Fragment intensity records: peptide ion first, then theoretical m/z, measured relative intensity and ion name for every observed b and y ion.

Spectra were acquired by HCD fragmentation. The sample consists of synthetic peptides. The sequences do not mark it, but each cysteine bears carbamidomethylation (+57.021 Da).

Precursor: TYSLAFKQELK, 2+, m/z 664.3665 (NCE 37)
147.113	41	y1+
260.197	44	y2+
265.118	100	b2+
352.150	48	b3+
389.239	15	y3+
396.734	3	y6++
432.253	8	y7++
465.234	2	b4+
488.795	9	y8++
517.298	43	y4+
532.311	13	y9++
536.271	3	b5+
613.843	2	y10++
645.393	53	y5+
792.461	59	y6+
863.499	83	y7+
939.493	5	b8+
976.583	24	y8+
1063.615	70	y9+
1068.536	8	b9+

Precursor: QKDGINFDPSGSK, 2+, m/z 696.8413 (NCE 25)
147.113	4	y1+
234.145	1	y2+
257.161	4	b2+
291.166	2	y3+
372.188	5	b3+
378.198	1	y4+
475.251	100	y5+
542.293	4	b5+
590.278	13	y6+
623.789	2	b12++
632.812	9	y12++
656.336	2	b6+
737.346	10	y7+
851.389	32	y8+
918.432	34	b8+
964.473	2	y9+
1021.495	11	y10+
1136.522	32	y11+
1264.617	1	y12+

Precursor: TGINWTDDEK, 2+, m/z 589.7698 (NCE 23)
147.113	4	y1+
159.076	11	b2+
272.160	26	b3+
276.155	16	y2+
386.203	20	b4+
391.182	7	y3+
397.172	1	y6++
454.193	5	y7++
506.209	11	y4+
510.735	25	y8++
539.246	5	y9++
607.257	43	y5+
673.330	2	b6+
788.357	3	b7+
793.336	45	y6+
903.384	9	b8+
907.379	100	y7+
1020.463	12	y8+
1032.427	2	b9+
1077.485	7	y9+

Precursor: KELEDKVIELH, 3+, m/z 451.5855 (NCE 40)
156.077	100	y1+
256.147	1	y4++
258.145	3	b2+
269.161	28	y2+
369.729	1	y6++
371.229	3	b3+
398.203	9	y3+
421.735	1	b7++
427.243	1	y7++
491.764	1	y8++
500.271	2	b4+
511.287	11	y4+
548.306	1	y9++
610.356	3	y5+
615.298	4	b5+
738.451	1	y6+
743.393	2	b6+
842.462	1	b7+
853.478	1	y7+
982.520	1	y8+

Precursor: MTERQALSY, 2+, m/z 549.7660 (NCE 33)
182.081	83	y1+
233.095	6	b2+
269.113	91	y2+
323.652	6	b5++
359.171	11	b6++
369.201	1	y6++
382.197	2	y3+
415.713	2	b7++
459.229	5	b8++
518.239	11	b4+
646.298	12	b5+
717.335	81	b6+
737.394	6	y6+
830.419	100	b7+
866.437	20	y7+
917.451	38	b8+
967.484	23	y8+